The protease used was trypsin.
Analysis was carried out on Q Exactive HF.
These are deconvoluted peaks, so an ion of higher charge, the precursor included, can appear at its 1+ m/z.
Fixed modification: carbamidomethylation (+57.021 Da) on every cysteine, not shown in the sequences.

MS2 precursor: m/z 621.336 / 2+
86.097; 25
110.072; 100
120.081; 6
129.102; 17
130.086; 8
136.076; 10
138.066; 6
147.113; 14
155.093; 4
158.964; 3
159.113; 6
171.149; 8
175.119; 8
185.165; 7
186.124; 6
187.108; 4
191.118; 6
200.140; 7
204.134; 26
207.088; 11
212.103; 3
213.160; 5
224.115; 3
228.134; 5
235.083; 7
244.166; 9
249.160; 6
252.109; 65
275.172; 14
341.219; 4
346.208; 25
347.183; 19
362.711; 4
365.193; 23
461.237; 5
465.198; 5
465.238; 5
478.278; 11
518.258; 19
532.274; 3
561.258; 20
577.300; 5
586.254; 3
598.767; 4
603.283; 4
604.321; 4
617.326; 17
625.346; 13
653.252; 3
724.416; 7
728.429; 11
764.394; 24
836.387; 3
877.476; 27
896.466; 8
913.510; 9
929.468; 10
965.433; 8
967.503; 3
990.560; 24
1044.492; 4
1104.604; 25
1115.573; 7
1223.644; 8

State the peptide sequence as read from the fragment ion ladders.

Taking the precursor at m/z 621.336 with its charge of 2+, we get a neutral mass of 1240.657 Da.

y series from the C-terminal end, starting value H2O + H+ (19.018):
y1 147.113: +128.095 = K
y2 204.134: +57.021 = G
y3 275.172: +71.038 = A
y4 346.208: +71.036 = A
y5 461.237: +115.029 = D
y6 518.258: +57.021 = G
y7 617.326: +99.068 = V
y8 764.394: +147.068 = F
y9 877.476: +113.082 = L/I
y10 990.560: +113.084 = L/I
y11 1104.604: +114.044 = N
From the last y ion up to MH+: 137.06 = H

Take a proton (1.007) as the start and read the b series from the N-terminus:
b2 252.109: +251.102 = a mass that would fit H + N
b3 365.193: +113.084 = L/I
b4 478.278: +113.085 = L/I
b5 625.346: +147.068 = F
b6 724.416: +99.070 = V
b8 896.466: +172.050 = a mass that would fit D + G
b9 967.503: +71.037 = A
End of the b ladder to MH+ - H2O: 256.15 = a mass that would fit K + Q

Peptide matched to the spectrum: HNILFVGDAAGK, computed mass 1240.656 Da. The steps do not tell L from I, so the letters chosen there are not shown by the ladders.

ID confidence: confident
Fragment assignments: immonium L/I 86.097 | immonium H 110.072 | immonium F 120.081 | y1-H2O 129.102 | y1-NH3 130.086 | y1 147.113 | y2-H2O 186.124 | y2-NH3 187.108 | NI-CO internal 200.140 | y2 204.134 | a2 224.115 | NI internal 228.134 | b2-NH3 235.083 | b2 252.109 | y3 275.172 | NIL internal 341.219 | y4 346.208 | b3-H2O 347.183 | b6++ 362.711 | b3 365.193 | y5 461.237 | b4 478.278 | y6 518.258 | y7 617.326 | b5 625.346 | b6 724.416 | y8 764.394 | y9 877.476 | b8 896.466 | b9 967.503 | y10 990.560 | y11 1104.604